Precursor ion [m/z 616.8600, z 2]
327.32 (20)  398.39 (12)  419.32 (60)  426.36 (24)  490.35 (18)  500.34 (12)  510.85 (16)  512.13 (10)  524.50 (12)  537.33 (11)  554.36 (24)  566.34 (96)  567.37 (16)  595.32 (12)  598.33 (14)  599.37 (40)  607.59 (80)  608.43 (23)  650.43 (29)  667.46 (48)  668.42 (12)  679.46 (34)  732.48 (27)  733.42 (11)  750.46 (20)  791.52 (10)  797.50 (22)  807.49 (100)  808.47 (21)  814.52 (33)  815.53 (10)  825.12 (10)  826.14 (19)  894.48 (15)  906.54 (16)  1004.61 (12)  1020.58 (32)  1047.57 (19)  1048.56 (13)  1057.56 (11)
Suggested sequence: VINVGALFPFR
Certainty: 99%
PTMs: none; Theoretical neutral mass: 1231.7077 Da; Precursor mass error: -1.8 ppm; Stretches of unproven order: V1-I2, P9-R11
Annotation:
* 419.32 = y(3)
* 566.34 = y(4)
* 679.46 = y(5)
* 750.46 = y(6)
* 807.49 = y(7)
* 906.54 = y(8)
* 1020.58 = y(9)
* 510.85 = y(9)^2
* 327.32 = b(3)
* 426.36 = b(4)
* 554.36 = b(6)
* 667.46 = b(7)
* 814.52 = b(8)
* 732.48 = y(6)-H2O
* 537.33 = b(6)-NH3
* 650.43 = b(7)-NH3
* 797.50 = b(8)-NH3
* 894.48 = b(9)-NH3
* 398.39 = a(4)
* 607.59 = prec-H2O^2
* 668.42 = b(7) M+1
* 808.47 = y(7) M+1
* 815.53 = b(8) M+1

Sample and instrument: The sample material stems from Magallana gigas. Conditions of this sample: material: gill mitochondria; extract: phosphoprotein-enriched mitochondrial proteins. Peptides were generated by digestion with trypsin. The fragment scans are low resolution (about ±0.5 m/z).